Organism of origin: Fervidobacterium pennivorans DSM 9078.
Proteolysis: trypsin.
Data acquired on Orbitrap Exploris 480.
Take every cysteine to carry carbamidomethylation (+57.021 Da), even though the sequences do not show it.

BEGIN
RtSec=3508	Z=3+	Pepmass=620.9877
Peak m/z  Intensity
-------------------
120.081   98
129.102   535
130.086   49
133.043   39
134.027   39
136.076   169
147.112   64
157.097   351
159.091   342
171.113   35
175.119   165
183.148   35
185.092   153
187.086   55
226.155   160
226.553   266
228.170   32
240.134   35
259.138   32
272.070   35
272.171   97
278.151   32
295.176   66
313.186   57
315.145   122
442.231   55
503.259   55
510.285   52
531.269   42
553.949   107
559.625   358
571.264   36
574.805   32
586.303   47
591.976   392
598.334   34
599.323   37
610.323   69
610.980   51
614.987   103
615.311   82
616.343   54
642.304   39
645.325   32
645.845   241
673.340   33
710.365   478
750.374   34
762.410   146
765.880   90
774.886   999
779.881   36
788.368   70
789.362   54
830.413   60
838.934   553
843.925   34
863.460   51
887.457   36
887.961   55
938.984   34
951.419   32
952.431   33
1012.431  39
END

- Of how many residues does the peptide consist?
  Peptide length = 16 residues.

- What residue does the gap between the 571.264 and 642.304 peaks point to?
  The gap equals 71.040 and corresponds to alanine (A), which has a residue mass of 71.037.

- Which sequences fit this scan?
  SPKEEAAERLETMLTR
Match confidence: almost certain
Lower-ranked matches: -

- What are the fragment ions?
  175.119 is y1 | 750.374 is y6 | 863.460 is y7 | 510.285 is y8++ | 574.805 is y9++ | 610.323 is y10++ | 645.845 is y11++ | 710.365 is y12++ | 774.886 is y13++ | 838.934 is y14++ | 559.625 is y14+++ | 887.457 is y15++ | 591.976 is y15+++ | 185.092 is b2 | 313.186 is b3 | 157.097 is b3++ | 442.231 is b4 | 571.264 is b5 | 642.304 is b6 | 843.925 is b15++ | 259.138 is y2-NH3 | 503.259 is y4-NH3 | 765.880 is y13-H2O++ | 830.413 is y14-NH3++ | 295.176 is b3-H2O | 614.987 is precursor-H2O+++ | 615.311 is precursor-NH3+++ | 226.155 is int. PK | 887.961 is y15++ M+1